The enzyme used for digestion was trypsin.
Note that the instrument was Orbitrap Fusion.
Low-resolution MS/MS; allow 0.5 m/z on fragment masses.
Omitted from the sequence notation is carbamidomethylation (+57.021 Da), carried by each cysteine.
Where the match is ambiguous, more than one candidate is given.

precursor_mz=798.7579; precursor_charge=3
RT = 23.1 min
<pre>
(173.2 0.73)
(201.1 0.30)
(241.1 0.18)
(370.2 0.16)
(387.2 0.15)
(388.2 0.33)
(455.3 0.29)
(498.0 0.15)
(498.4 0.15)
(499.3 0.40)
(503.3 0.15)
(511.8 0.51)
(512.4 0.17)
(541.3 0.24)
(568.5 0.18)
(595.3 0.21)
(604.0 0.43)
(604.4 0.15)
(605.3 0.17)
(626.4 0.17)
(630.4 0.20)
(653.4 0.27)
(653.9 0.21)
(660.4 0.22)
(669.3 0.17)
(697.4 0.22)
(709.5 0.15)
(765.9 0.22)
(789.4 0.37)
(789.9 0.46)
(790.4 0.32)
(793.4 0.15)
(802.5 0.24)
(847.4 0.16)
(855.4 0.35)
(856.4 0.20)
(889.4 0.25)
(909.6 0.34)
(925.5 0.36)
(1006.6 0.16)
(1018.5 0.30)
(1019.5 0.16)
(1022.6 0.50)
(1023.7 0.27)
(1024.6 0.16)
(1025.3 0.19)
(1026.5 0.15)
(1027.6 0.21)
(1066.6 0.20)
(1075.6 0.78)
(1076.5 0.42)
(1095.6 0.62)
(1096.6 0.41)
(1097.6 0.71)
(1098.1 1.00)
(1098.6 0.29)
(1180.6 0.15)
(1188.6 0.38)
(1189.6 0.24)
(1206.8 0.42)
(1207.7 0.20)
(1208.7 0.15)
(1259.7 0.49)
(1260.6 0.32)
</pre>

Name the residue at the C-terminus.
K, that is, lysine.

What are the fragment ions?
1075.6 = y9+ | 173.2 = a2+ | 1097.6 = y19++ | 511.8 = b9++ | 1022.6 = b9+ | 1259.7 = y11+ | 604.0 = b11++ | 1076.5 = y9+ 13C | 1206.8 = b11+ | 1188.6 = y10+ | 855.4 = y7+ | 909.6 = b8+ | 1260.6 = y11+ 13C | 201.1 = b2+ | 1018.5 = y8+ | 455.3 = b8++ | 1023.7 = b9+ 13C | 541.3 = y4+ | 1189.6 = y10+ 13C | 660.4 = b12++ | 856.4 = y7+ 13C | 1207.7 = b11+ 13C | 630.4 = y11++ | 568.5 = b10++ | 1019.5 = y8+ 13C

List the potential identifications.
1. TVNNVRPQIIALGYDQAHQEK [99%]

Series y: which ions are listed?
y4, y7, y8, y9, y10, y11 and y19.

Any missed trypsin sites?
None.

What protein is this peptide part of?
Cytidyltransferase-related domain (Nmar_1298, A9A1L5), residues 145 to 165.